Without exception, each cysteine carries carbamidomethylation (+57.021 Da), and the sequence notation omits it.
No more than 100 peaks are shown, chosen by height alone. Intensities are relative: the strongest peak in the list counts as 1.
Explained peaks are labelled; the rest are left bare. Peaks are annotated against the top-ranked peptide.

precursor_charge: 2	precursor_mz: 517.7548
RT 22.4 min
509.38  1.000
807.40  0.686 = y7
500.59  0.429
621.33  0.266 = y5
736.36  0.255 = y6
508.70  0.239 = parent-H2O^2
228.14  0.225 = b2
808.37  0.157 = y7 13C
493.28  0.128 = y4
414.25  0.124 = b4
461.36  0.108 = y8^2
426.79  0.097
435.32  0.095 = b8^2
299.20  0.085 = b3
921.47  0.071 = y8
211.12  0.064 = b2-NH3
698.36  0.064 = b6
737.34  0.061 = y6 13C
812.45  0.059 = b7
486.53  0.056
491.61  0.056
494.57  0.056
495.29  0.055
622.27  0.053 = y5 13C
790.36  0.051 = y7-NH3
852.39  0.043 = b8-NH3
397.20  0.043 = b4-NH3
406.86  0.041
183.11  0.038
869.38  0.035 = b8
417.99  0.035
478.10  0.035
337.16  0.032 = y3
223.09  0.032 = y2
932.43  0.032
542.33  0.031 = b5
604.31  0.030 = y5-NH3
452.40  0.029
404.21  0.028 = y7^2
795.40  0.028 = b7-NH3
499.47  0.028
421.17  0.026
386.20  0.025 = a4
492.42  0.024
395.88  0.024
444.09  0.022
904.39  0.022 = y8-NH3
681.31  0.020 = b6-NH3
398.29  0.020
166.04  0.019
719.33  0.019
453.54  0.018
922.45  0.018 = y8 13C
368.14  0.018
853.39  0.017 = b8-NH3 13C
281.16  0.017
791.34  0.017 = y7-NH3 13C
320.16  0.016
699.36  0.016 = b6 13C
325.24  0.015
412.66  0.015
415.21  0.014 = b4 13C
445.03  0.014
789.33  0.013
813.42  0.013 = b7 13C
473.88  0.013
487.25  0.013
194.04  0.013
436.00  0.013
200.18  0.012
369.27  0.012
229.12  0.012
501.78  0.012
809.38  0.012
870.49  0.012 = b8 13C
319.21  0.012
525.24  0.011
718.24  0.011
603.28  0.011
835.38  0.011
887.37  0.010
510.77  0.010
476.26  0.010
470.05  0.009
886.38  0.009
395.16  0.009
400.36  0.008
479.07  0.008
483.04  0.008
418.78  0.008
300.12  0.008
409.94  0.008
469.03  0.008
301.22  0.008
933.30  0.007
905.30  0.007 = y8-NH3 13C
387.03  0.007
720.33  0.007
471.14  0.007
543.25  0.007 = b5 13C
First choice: LNADQRNGF - 99%
Calculated mass: 1033.4941 Da | Precursor mass error: +0.9 ppm | Bond coverage: 8 of 8 | Protein match: Immunoglobulin G-binding protein A (spa, P38507) | Location: 56-64 | Measured neutral mass: 1033.495 Da

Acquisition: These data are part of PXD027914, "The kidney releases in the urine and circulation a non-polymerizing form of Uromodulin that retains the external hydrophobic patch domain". Organism of origin: Homo sapiens. Sample conditions: method: Orbitrap Fusion Lumos, chymotrypsin digest, CID. The protease used was chymotrypsin. Fragmentation was carried out by CID. MS2 resolution: low (0.5 m/z tolerance).